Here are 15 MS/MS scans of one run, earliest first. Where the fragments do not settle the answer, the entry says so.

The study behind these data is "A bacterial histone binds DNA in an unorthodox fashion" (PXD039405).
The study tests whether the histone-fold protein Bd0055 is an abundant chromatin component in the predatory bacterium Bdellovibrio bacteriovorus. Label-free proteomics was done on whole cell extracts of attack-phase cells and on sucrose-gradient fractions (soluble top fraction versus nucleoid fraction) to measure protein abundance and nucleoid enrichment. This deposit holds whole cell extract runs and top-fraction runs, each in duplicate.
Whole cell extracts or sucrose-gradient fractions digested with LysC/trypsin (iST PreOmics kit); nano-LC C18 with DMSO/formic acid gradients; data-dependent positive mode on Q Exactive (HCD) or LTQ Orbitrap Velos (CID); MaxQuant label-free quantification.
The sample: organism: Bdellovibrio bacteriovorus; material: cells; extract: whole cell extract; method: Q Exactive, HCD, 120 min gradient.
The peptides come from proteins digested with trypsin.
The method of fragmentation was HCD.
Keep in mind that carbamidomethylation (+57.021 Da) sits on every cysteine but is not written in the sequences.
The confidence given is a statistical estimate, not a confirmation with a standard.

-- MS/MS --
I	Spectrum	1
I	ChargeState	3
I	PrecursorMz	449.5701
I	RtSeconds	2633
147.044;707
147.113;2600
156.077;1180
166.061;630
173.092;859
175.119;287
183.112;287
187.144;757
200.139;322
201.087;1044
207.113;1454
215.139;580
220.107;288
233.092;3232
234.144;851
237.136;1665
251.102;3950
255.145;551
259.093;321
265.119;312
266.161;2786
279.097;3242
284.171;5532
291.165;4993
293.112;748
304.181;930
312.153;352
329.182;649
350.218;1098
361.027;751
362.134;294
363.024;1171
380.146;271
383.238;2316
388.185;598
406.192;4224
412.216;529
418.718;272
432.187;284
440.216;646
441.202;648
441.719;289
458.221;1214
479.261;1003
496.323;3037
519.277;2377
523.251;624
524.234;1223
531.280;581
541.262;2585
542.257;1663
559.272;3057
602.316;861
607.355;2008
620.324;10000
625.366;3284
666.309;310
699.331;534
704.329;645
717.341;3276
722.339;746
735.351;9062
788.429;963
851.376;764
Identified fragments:
| m/z | ion |
|---|---|
| 147.113 | y1 |
| 284.171 | y2 |
| 383.238 | y3 |
| 496.323 | y4 |
| 625.366 | y5 |
| 788.429 | y6 |
| 200.139 | b2 |
| 329.182 | b3 |
| 458.221 | b4 |
| 559.272 | b5 |
| 722.339 | b6 |
| 851.376 | b7 |
| 266.161 | y2-H2O |
| 607.355 | y5-H2O |
| 304.181 | y5-H2O++ |
| 183.112 | b2-NH3 |
| 312.153 | b3-NH3 |
| 440.216 | b4-H2O |
| 441.202 | b4-NH3 |
| 541.262 | b5-H2O |
| 704.329 | b6-H2O |
| 531.280 | a5 |
| 350.218 | LVH internal |
| 479.261 | ELVH internal |
First choice: KAEETYELVHK
Confidence in the match: 99%
Next best: nothing close
Elemental formula: C60H95N15O20; Calculated mass: 1345.6878 Da; Precursor mass error: +0.5 ppm; Share of listed intensity explained: 36%; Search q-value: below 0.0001

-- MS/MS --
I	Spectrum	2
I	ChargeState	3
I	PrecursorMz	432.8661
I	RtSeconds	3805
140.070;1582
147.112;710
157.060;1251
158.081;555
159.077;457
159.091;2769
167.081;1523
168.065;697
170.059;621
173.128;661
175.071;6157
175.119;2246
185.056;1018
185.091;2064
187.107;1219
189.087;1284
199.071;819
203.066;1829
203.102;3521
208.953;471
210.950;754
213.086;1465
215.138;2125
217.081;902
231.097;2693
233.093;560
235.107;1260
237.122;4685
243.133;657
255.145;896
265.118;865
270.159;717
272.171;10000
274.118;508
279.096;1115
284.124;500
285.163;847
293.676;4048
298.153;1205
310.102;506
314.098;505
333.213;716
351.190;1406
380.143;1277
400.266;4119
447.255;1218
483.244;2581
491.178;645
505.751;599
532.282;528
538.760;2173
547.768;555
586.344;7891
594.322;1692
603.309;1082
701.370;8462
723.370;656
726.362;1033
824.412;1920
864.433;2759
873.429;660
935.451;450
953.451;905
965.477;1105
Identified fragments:
| m/z | ion |
|---|---|
| 175.119 | y1 |
| 272.171 | y2 |
| 400.266 | y3 |
| 586.344 | y4 |
| 293.676 | y4++ |
| 701.370 | y5 |
| 351.190 | y5++ |
| 864.433 | y6 |
| 965.477 | y7 |
| 483.244 | y7++ |
| 547.768 | y8++ |
| 203.066 | b2 |
| 255.145 | y2-NH3 |
| 285.163 | y4-NH3++ |
| 538.760 | y8-H2O++ |
| 185.056 | b2-H2O |
| 314.098 | b3-H2O |
| 175.071 | a2 |
| 189.087 | SE-CO internal |
| 199.071 | SE-H2O internal |
| 203.102 | ET-CO internal |
| 213.086 | ET-H2O internal |
| 217.081 | SE internal |
| 231.097 | ET internal |
| 237.122 | TY-CO internal |
| 265.118 | TY internal |
| 279.096 | YD internal |
| 380.143 | TYD internal |
| 159.091 | imm W |
First choice: DSETYDWKPR
Confidence in the match: 99%
Next best: nothing close
Elemental formula: C57H81N15O20; Calculated mass: 1295.5782 Da; Precursor mass error: -1.4 ppm; Share of listed intensity explained: 71%; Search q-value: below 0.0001

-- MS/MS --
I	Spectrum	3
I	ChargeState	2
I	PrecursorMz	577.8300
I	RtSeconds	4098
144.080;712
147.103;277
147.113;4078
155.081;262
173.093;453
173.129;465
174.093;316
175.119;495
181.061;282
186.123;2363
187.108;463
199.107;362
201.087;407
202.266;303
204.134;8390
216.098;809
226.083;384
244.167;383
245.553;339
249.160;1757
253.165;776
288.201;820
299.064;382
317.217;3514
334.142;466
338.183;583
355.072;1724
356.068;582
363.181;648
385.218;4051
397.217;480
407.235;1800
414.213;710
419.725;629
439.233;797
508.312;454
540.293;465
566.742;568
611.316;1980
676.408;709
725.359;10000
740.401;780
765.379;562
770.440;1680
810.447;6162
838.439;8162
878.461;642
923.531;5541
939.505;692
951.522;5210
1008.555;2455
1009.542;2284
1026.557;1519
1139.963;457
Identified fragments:
| m/z | ion |
|---|---|
| 147.113 | y1 |
| 204.134 | y2 |
| 317.217 | y3 |
| 770.440 | y7 |
| 385.218 | b3 |
| 611.316 | b5 |
| 725.359 | b6 |
| 363.181 | b6++ |
| 838.439 | b7 |
| 419.725 | b7++ |
| 951.522 | b8 |
| 1008.555 | b9 |
| 186.123 | y2-H2O |
| 187.108 | y2-NH3 |
| 253.165 | b2-NH3 |
| 810.447 | a7 |
| 923.531 | a8 |
First choice: LRDPENLLGK
Confidence in the match: 99%
Next best: nothing close
Elemental formula: C50H87N15O16; Calculated mass: 1153.6455 Da; Precursor mass error: -0.1 ppm; Share of listed intensity explained: 72%; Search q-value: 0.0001

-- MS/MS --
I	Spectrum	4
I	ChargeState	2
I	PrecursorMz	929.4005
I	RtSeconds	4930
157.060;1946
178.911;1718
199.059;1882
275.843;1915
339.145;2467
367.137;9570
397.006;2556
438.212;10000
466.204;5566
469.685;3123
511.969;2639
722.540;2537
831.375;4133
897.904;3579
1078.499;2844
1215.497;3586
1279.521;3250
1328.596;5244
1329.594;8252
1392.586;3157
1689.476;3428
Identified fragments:
| m/z | ion |
|---|---|
| 831.375 | y7 |
| 1279.521 | y11 |
| 1392.586 | y12 |
| 367.137 | b4 |
| 466.204 | b5 |
| 1328.596 | y12-CH4SO |
| 438.212 | a5 |
| 1329.594 | y12-CH4SO M+1 |
First choice: GGDHVIAM(+15.99)DDMYGGTFR
Confidence in the match: 90%
Next best: nothing close
Elemental formula: C78H116N22O27S2; Calculated mass: 1856.7822 Da; Precursor mass error: +2.3 ppm; Share of listed intensity explained: 59%; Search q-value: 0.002

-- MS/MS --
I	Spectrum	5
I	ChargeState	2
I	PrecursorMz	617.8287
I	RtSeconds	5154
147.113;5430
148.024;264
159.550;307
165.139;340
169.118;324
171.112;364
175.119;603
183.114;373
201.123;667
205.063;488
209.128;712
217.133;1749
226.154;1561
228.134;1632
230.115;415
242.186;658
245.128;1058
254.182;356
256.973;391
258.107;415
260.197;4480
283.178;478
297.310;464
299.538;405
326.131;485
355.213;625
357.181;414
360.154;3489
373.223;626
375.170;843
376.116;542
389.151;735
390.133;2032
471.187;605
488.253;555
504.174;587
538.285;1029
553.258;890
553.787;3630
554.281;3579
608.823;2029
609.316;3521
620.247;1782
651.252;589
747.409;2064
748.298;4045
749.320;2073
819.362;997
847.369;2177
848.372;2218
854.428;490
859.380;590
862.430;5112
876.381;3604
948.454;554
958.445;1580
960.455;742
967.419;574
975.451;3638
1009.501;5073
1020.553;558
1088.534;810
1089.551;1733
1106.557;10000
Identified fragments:
| m/z | ion |
|---|---|
| 147.113 | y1 |
| 260.197 | y2 |
| 747.409 | y6 |
| 862.430 | y7 |
| 1009.501 | y8 |
| 1106.557 | y9 |
| 553.787 | y9++ |
| 226.154 | b2 |
| 373.223 | b3 |
| 488.253 | b4 |
| 876.381 | b7 |
| 975.451 | b8 |
| 1088.534 | b9 |
| 242.186 | y2-H2O |
| 209.128 | b2-NH3 |
| 355.213 | b3-H2O |
| 859.380 | b7-NH3 |
| 958.445 | b8-NH3 |
| 608.823 | precursor-H2O++ |
| 609.316 | precursor-NH3++ |
| 217.133 | PF-CO internal |
| 228.134 | QV internal |
| 230.115 | EQ-CO internal |
| 245.128 | PF internal |
| 258.107 | EQ internal |
| 360.154 | PFD internal |
| 376.116 | DME internal |
| 389.151 | MEQ internal |
| 504.174 | DMEQ internal |
| 748.298 | PFDMEQ internal |
First choice: KPFDMEQVLK
Confidence in the match: 99%
Next best: nothing close
Elemental formula: C56H91N13O16S; Calculated mass: 1233.6427 Da; Precursor mass error: +0.1 ppm; Share of listed intensity explained: 70%; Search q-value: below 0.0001

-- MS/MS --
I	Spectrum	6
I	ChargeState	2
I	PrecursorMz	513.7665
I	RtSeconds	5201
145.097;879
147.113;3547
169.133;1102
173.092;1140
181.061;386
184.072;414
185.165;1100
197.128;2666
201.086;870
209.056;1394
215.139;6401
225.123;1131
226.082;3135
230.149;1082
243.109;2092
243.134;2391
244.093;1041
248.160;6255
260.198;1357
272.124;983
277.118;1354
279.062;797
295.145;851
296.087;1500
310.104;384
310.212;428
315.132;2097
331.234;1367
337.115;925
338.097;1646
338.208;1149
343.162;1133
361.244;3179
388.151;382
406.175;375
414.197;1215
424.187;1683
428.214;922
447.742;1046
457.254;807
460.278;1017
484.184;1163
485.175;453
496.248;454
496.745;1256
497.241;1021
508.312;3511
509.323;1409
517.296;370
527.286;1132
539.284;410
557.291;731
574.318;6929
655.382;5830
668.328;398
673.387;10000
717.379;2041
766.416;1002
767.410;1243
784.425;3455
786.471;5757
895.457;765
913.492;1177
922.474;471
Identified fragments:
| m/z | ion |
|---|---|
| 147.113 | y1 |
| 248.160 | y2 |
| 361.244 | y3 |
| 508.312 | y4 |
| 655.382 | y5 |
| 784.425 | y6 |
| 243.109 | b2 |
| 230.149 | y2-H2O |
| 766.416 | y6-H2O |
| 895.457 | y7-NH3 |
| 447.742 | y7-H2O++ |
| 226.082 | b2-NH3 |
| 406.175 | EFF-H2O internal |
| 424.187 | EFF internal |
First choice: NQEFFLTK
Confidence in the match: 99%
Next best: nothing close
Elemental formula: C48H71N11O14; Calculated mass: 1025.5182 Da; Precursor mass error: +0.2 ppm; Share of listed intensity explained: 32%; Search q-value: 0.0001
Likely interfering peptide: TAIAEAAPVAEAEAVK/3 at m/z 514.28, with b2 173.092, y5 517.296, b6 557.291, y7 717.379, y9 913.492

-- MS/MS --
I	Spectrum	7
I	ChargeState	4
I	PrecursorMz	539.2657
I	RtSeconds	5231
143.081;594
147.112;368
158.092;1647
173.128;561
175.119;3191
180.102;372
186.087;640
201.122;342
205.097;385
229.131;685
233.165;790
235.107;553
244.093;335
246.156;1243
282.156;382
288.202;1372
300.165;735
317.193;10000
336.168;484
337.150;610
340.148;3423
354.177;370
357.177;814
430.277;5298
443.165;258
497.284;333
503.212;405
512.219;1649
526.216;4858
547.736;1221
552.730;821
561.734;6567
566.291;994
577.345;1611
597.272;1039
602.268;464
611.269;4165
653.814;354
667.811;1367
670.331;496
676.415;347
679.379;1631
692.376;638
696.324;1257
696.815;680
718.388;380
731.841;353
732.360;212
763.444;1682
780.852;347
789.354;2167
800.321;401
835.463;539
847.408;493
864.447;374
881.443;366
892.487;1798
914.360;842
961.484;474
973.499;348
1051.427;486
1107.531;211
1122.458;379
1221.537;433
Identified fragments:
| m/z | ion |
|---|---|
| 175.119 | y1 |
| 246.156 | y2 |
| 317.193 | y3 |
| 430.277 | y4 |
| 577.345 | y5 |
| 692.376 | y6 |
| 800.321 | b7 |
| 914.360 | b9 |
| 1051.427 | b10 |
| 526.216 | b10++ |
| 1122.458 | b11 |
| 561.734 | b11++ |
| 1221.537 | b12 |
| 611.269 | b12++ |
| 667.811 | b13++ |
| 696.324 | b14++ |
| 731.841 | b15++ |
| 789.354 | b16++ |
| 158.092 | y1-NH3 |
| 229.131 | y2-NH3 |
| 300.165 | y3-NH3 |
| 552.730 | b11-H2O++ |
| 602.268 | b12-H2O++ |
| 143.081 | AA internal |
| 173.128 | TV-CO internal |
| 201.122 | TV internal |
| 244.093 | EGG internal |
| 357.177 | IGAD internal |
First choice: SMDHTVEGGHAVIGADFIAAR
Confidence in the match: 65%
Next best: SMDHSIEGGHAVIGADFIAAR (35%)
More than one peptide fits the precursor and some of the fragments.

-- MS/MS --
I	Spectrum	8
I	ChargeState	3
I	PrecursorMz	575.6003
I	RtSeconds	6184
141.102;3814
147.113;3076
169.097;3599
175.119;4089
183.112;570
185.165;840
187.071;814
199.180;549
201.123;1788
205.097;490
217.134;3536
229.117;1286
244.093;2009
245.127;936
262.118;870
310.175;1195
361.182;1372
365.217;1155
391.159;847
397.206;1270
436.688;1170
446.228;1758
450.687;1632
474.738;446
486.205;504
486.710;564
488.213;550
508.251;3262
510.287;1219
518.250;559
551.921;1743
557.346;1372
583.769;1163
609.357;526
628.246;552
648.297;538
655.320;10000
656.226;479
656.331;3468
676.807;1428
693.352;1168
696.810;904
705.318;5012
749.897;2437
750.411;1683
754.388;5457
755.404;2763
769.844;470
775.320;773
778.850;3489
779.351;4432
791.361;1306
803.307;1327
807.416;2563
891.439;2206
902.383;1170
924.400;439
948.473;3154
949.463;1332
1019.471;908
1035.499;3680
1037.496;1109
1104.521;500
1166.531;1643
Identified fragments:
| m/z | ion |
|---|---|
| 175.119 | y1 |
| 361.182 | y3 |
| 508.251 | y4 |
| 655.320 | y5 |
| 754.388 | y6 |
| 891.439 | y7 |
| 446.228 | y7++ |
| 948.473 | y8 |
| 474.738 | y8++ |
| 1035.499 | y9 |
| 518.250 | y9++ |
| 1166.531 | y10 |
| 583.769 | y10++ |
| 648.297 | y11++ |
| 676.807 | y12++ |
| 705.318 | y13++ |
| 778.850 | y14++ |
| 551.921 | y15+++ |
| 169.097 | b2 |
| 486.205 | b10++ |
| 696.810 | y13-NH3++ |
| 769.844 | y14-H2O++ |
| 141.102 | a2 |
| 187.071 | GE internal |
| 205.097 | FG internal |
| 217.134 | PF-CO internal |
| 244.093 | GGE internal |
| 245.127 | PF internal |
| 262.118 | FGG internal |
| 391.159 | FGGE internal |
| 488.213 | PFGGE internal |
| 486.710 | b10++ M+1 |
| 779.351 | y14++ M+1 |
First choice: APFGGEMSGHVFFADR
Confidence in the match: 99%
Next best: nothing close
Elemental formula: C78H109N21O22S; Calculated mass: 1723.7777 Da; Precursor mass error: +0.8 ppm; Share of listed intensity explained: 64%; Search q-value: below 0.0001

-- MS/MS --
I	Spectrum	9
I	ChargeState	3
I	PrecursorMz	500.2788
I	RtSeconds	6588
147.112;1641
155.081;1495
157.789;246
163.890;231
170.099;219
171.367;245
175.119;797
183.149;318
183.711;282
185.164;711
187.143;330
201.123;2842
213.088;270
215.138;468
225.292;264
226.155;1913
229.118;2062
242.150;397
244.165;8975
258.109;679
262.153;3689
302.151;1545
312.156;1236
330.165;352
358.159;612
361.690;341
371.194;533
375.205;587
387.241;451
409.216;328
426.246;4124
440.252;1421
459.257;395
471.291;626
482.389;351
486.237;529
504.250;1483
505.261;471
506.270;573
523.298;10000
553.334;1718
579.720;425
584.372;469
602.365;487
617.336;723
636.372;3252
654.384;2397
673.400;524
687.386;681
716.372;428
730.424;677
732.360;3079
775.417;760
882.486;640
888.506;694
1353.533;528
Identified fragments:
| m/z | ion |
|---|---|
| 147.112 | y1 |
| 244.165 | y2 |
| 375.205 | y3 |
| 504.250 | y4 |
| 617.336 | y5 |
| 732.360 | y6 |
| 226.155 | b2 |
| 440.252 | b4 |
| 553.334 | b5 |
| 654.384 | b6 |
| 882.486 | b8 |
| 486.237 | y4-H2O |
| 636.372 | b6-H2O |
| 312.156 | PDV internal |
| 330.165 | TLD internal |
| 358.159 | DIE internal |
First choice: KPDVLTLDIEMPK
Confidence in the match: 85%
Next best: KPDVITLDIEMPK (10%)
These differ only by I and L, which have the same mass.
Elemental formula: C67H115N15O21S; Calculated mass: 1497.8113 Da; Precursor mass error: +2.2 ppm; Share of listed intensity explained: 43%

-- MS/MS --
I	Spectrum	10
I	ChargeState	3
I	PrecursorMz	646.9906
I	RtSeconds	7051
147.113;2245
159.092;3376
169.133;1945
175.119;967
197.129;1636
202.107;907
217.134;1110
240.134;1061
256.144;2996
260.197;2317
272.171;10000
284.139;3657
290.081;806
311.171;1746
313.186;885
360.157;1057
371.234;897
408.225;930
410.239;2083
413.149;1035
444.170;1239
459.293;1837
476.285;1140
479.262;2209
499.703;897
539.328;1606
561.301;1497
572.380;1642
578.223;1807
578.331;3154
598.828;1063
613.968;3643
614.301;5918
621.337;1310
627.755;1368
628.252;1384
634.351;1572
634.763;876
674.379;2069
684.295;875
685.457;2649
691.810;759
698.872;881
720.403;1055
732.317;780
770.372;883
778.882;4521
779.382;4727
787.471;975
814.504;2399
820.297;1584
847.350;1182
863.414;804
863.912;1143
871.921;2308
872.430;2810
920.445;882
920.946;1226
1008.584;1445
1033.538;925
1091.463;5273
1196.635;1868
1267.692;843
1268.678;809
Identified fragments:
| m/z | ion |
|---|---|
| 147.113 | y1 |
| 260.197 | y2 |
| 459.293 | y4 |
| 572.380 | y5 |
| 685.457 | y6 |
| 814.504 | y7 |
| 476.285 | y8++ |
| 1008.584 | y9 |
| 1196.635 | y11 |
| 598.828 | y11++ |
| 1267.692 | y12 |
| 634.351 | y12++ |
| 698.872 | y13++ |
| 778.882 | y14++ |
| 871.921 | y15++ |
| 920.445 | y16++ |
| 613.968 | y16+++ |
| 197.129 | b2 |
| 627.755 | b11++ |
| 684.295 | b12++ |
| 770.372 | y14-NH3++ |
| 863.414 | y15-NH3++ |
| 169.133 | a2 |
| 313.186 | LAQ internal |
| 444.170 | PWC internal |
| 159.092 | imm W |
| 614.301 | y16+++ M+1 |
| 628.252 | b11++ M+1 |
| 779.382 | y14++ M+1 |
| 863.912 | y15-NH3++ M+1 |
| 872.430 | y15++ M+1 |
| 920.946 | y16++ M+1 |
First choice: VPWCEAGMGHELLAQLK
Confidence in the match: 99%
Next best: nothing close
Elemental formula: C86H135N23O24S2; Calculated mass: 1937.9492 Da; Precursor mass error: +0.4 ppm; Share of listed intensity explained: 52%; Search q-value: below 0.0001

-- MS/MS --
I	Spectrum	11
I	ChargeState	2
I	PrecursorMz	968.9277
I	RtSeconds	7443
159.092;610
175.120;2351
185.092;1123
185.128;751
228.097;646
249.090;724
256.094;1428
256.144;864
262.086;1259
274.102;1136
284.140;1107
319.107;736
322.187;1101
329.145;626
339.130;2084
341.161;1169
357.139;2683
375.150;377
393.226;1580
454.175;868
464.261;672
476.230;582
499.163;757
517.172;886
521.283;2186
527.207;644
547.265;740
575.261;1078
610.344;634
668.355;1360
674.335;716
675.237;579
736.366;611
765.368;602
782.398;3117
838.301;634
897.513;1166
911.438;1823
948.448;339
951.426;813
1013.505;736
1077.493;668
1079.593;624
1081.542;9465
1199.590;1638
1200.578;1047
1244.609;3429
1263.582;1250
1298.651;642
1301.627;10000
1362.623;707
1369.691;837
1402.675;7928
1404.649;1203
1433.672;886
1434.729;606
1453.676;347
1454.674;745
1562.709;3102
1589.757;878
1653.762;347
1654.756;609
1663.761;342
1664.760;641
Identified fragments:
| m/z | ion |
|---|---|
| 175.120 | y1 |
| 322.187 | y2 |
| 393.226 | y3 |
| 464.261 | y4 |
| 521.283 | y5 |
| 668.355 | y6 |
| 782.398 | y7 |
| 911.438 | y8 |
| 1081.542 | y10 |
| 1244.609 | y11 |
| 1301.627 | y12 |
| 1402.675 | y13 |
| 1562.709 | y14 |
| 1663.761 | y15 |
| 274.102 | b3 |
| 375.150 | b4 |
| 765.368 | y7-NH3 |
| 951.426 | y9-NH3 |
| 256.094 | b3-H2O |
| 357.139 | b4-H2O |
| 517.172 | b5-H2O |
| 675.237 | b7-H2O |
| 838.301 | b8-H2O |
| 262.086 | TC internal |
| 319.107 | CTG internal |
| 1664.760 | y15 M+1 |
First choice: DGTTCTGYIGENFGAAFR
Confidence in the match: 99%
Next best: nothing close
Elemental formula: C83H121N23O29S; Calculated mass: 1935.8421 Da; Precursor mass error: -0.7 ppm; Share of listed intensity explained: 66%; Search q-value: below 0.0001

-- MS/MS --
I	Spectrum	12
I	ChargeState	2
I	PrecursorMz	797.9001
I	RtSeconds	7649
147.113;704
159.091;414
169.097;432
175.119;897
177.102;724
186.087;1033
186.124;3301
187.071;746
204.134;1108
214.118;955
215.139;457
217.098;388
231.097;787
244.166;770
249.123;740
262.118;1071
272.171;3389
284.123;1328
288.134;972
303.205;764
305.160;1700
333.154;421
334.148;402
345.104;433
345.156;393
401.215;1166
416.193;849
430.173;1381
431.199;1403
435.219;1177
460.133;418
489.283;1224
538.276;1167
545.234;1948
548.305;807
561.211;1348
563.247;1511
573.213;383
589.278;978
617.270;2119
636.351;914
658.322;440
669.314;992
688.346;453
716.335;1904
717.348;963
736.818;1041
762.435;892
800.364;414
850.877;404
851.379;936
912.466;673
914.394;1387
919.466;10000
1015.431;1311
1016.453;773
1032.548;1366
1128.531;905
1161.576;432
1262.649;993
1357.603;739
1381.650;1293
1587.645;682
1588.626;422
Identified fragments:
| m/z | ion |
|---|---|
| 147.113 | y1 |
| 204.134 | y2 |
| 303.205 | y3 |
| 489.283 | y4 |
| 636.351 | y5 |
| 919.466 | y8 |
| 1032.548 | y9 |
| 1161.576 | y10 |
| 1262.649 | y11 |
| 186.087 | b3 |
| 333.154 | b4 |
| 563.247 | b6 |
| 186.124 | y2-H2O |
| 416.193 | b5-H2O |
| 545.234 | b6-H2O |
| 658.322 | b7-H2O |
| 305.160 | a4 |
| 262.118 | GGF internal |
| 284.123 | PGE internal |
| 617.270 | PGEFW internal |
| 716.335 | PGEFWV internal |
| 159.091 | imm W |
First choice: AGGFTEIPGEFWVGK
Confidence in the match: 99%
Next best: nothing close
Elemental formula: C76H107N17O21; Calculated mass: 1593.7827 Da; Precursor mass error: +1.8 ppm; Share of listed intensity explained: 49%; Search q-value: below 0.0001
Likely interfering peptide: EGFNMILDDGGDLTNMMHEPR/3 at m/z 798.02, with y1 175.119, b2 187.071, y2 272.171, y3 401.215, y4 538.276, y5 669.314, y7 914.394, y9 1128.531, y12 1357.603, y14 1587.645

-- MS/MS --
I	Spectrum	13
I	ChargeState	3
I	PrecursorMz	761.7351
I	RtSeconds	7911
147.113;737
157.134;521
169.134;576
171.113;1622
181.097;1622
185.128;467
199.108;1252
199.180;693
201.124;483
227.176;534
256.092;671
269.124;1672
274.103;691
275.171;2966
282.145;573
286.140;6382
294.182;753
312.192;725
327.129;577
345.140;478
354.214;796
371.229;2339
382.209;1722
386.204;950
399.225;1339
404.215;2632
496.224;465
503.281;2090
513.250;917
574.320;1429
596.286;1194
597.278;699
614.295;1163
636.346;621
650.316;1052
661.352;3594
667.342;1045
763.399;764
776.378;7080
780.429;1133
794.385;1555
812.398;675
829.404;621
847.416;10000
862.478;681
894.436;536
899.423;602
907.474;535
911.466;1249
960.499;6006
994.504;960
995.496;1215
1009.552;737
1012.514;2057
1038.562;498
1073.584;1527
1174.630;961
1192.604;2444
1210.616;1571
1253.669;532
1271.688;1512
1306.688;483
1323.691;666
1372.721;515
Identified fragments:
| m/z | ion |
|---|---|
| 147.113 | y1 |
| 275.171 | y3 |
| 404.215 | y4 |
| 503.281 | y5 |
| 574.320 | y6 |
| 661.352 | y7 |
| 776.378 | y8 |
| 847.416 | y9 |
| 960.499 | y10 |
| 1073.584 | y11 |
| 1174.630 | y12 |
| 1271.688 | y13 |
| 636.346 | y13++ |
| 1372.721 | y14 |
| 171.113 | b2 |
| 286.140 | b3 |
| 399.225 | b4 |
| 667.342 | b7 |
| 780.429 | b8 |
| 911.466 | b9 |
| 1012.514 | b10 |
| 1210.616 | b12 |
| 1323.691 | b13 |
| 201.124 | y2-NH3 |
| 386.204 | y4-H2O |
| 829.404 | y9-H2O |
| 1253.669 | y13-H2O |
| 650.316 | b7-NH3 |
| 763.399 | b8-NH3 |
| 894.436 | b9-NH3 |
| 994.504 | b10-H2O |
| 995.496 | b10-NH3 |
| 1192.604 | b12-H2O |
| 371.229 | a4 |
| 157.134 | LA-CO internal |
| 181.097 | TP-H2O internal |
| 185.128 | LA internal |
| 199.108 | TP internal |
| 199.180 | IL-CO internal |
| 227.176 | IL internal |
| 256.092 | ADS-H2O internal |
| 269.124 | PGN internal |
| 274.103 | ADS internal |
| 294.182 | PTI-H2O internal |
| 312.192 | PTI internal |
| 345.140 | ADSA internal |
| 382.209 | LPGN internal |
| 513.250 | PGNLM internal |
| 614.295 | PGNLMT internal |
First choice: LGDLPGNLMTPTILADSAVEGAK
Confidence in the match: 99%
Next best: nothing close
Elemental formula: C99H167N25O34S; Calculated mass: 2282.1828 Da; Precursor mass error: +0.3 ppm; Share of listed intensity explained: 89%; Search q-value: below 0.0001

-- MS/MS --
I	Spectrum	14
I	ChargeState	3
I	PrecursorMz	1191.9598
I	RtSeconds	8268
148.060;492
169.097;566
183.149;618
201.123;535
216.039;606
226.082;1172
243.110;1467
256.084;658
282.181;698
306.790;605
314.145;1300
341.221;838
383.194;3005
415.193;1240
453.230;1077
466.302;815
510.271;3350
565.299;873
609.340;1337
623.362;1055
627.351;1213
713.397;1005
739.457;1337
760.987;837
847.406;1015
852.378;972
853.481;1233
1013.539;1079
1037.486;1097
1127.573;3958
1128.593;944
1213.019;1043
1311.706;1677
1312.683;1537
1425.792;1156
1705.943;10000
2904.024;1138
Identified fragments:
| m/z | ion |
|---|---|
| 713.397 | y6 |
| 1127.573 | y10 |
| 1311.706 | y12 |
| 1705.943 | y16 |
| 853.481 | y16++ |
| 243.110 | b2 |
| 314.145 | b3 |
| 415.193 | b4 |
| 627.351 | b6 |
| 226.082 | b2-NH3 |
| 510.271 | b5-H2O |
| 609.340 | b6-H2O |
| 169.097 | PA internal |
| 201.123 | SI internal |
| 282.181 | IPA internal |
| 383.194 | PIGD internal |
| 466.302 | PALLA internal |
First choice: NQATLVGNVMNGSPIGDSIPALLALDAEVHLQSTK
Confidence in the match: 60%
Next best: nothing close

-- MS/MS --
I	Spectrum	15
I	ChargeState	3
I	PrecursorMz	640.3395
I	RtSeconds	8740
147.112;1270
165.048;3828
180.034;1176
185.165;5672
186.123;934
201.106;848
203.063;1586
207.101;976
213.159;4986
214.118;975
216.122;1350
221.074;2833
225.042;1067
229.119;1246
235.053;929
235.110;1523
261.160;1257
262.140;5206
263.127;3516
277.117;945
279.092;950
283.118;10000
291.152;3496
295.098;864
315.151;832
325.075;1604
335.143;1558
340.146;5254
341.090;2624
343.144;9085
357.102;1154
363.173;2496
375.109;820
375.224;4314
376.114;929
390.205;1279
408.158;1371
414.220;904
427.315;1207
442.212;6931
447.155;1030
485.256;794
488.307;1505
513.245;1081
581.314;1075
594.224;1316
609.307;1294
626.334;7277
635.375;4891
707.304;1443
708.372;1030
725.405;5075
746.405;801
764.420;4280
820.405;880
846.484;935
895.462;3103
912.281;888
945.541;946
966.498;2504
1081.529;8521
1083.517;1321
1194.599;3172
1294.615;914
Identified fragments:
| m/z | ion |
|---|---|
| 147.112 | y1 |
| 262.140 | y2 |
| 375.224 | y3 |
| 488.307 | y4 |
| 635.375 | y5 |
| 764.420 | y6 |
| 895.462 | y7 |
| 966.498 | y8 |
| 1081.529 | y9 |
| 1194.599 | y10 |
| 213.159 | b2 |
| 626.334 | b6 |
| 725.405 | b7 |
| 746.405 | y6-H2O |
| 609.307 | b6-NH3 |
| 708.372 | b7-NH3 |
| 185.165 | a2 |
| 186.123 | NV-CO internal |
| 214.118 | NV internal |
| 229.119 | ID internal |
| 261.160 | FL internal |
| 277.117 | EF internal |
| 343.144 | PMN internal |
| 390.205 | EFL internal |
| 408.158 | MEF internal |
| 442.212 | PMNV internal |
| 447.155 | DAME internal |
First choice: VLAPMNVIDAMEFLIDK
Confidence in the match: 99%
Next best: nothing close
Elemental formula: C87H143N19O25S2; Calculated mass: 1917.9944 Da; Precursor mass error: +1.2 ppm; Share of listed intensity explained: 58%; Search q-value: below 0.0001